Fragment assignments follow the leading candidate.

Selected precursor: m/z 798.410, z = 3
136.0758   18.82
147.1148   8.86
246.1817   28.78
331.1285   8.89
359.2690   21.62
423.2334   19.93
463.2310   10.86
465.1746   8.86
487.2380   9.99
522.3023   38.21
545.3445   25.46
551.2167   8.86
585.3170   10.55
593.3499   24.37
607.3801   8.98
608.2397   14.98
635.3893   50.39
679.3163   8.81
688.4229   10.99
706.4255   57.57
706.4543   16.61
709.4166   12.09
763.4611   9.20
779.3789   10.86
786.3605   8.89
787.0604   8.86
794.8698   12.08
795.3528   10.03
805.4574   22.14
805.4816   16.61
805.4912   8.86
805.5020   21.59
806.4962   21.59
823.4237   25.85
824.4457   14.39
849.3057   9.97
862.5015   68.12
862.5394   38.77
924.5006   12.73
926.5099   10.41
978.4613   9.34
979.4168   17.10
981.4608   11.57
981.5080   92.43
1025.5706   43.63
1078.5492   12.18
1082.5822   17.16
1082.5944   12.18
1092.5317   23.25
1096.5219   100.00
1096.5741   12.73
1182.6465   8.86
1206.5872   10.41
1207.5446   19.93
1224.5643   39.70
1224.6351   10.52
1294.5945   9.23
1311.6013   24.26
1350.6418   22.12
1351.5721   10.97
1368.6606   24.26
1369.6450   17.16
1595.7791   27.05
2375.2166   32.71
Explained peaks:
147.1148	y1
246.1817	y2
359.2690	y3
545.3445	y4
823.4237	y6
924.5006	y7
981.5080	y8
1096.5219	y9
1311.6013	y11
1368.6606	y12
794.8698	y14^2
423.2334	b4
522.3023	b5
635.3893	b6
706.4255	b7
805.4912	b8
862.5015	b9
1025.5706	b10
1082.5944	b11
585.3170	b12^2
1206.5872	y10-H2O
1207.5446	y10-NH3
1294.5945	y11-NH3
1350.6418	y12-H2O
786.3605	y14-NH3^2
688.4229	b7-H2O
463.2310	internal-YWI
465.1746	internal-DYW
136.0758	imm. Y
Peptide candidates:
- LTHAVLAVGYGSQDGTDYWIVK	almost certain
PTMs: none; Matched intensity: 59%; Cleavages seen: 17 of 21; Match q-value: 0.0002; Precursor neutral mass: 2392.208 Da; Residues the ladder does not order: L1-A4, D17-Y18

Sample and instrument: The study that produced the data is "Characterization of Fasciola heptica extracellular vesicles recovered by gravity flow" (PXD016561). The specimen is from Fasciola hepatica. The study characterises the protein cargo of extracellular vesicles released in vitro by adult Fasciola hepatica and isolated by a gravity flow dialysis method, comparing it with vesicles from differential centrifugation, and tests their immunomodulatory effects on murine dendritic cells. The deposited data are a shotgun proteomics identification of the gravity-flow vesicles. Recorded for this sample: material: extracellular vesicles from excretory-secretory products; time: adult stage, 5 h culture; extract: gravity flow dialysis isolation. Cleaved with trypsin.